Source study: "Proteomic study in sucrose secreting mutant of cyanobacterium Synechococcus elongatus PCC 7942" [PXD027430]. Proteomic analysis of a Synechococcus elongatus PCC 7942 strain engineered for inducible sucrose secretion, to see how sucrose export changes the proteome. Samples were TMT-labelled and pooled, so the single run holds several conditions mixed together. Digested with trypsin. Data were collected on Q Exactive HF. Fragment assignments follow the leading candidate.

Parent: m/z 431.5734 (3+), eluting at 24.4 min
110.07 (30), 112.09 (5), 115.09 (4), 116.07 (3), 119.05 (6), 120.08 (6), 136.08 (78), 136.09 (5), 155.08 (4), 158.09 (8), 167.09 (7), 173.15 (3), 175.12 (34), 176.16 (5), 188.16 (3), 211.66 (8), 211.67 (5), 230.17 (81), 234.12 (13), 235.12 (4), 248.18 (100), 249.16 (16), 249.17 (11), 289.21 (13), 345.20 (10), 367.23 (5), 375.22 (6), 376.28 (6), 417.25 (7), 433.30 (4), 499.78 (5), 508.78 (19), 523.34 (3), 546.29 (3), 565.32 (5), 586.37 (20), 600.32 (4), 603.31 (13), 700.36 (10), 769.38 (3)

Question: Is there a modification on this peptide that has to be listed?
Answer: Yes. What should be reported: a TMT 6/10/11-plex tag on the N-terminus.

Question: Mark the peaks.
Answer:
112.09	imm(R-NH3)
136.08	imm(Y)
158.09	y1-NH3
175.12	y1
230.17	cleaved tag
234.12	y6+++
417.25	y3
546.29	y4
603.31	y5
700.36	y6
769.38	y7-H2O

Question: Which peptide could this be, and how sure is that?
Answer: [TMT6plex]-YLSPGELER
Est. probability: 0.99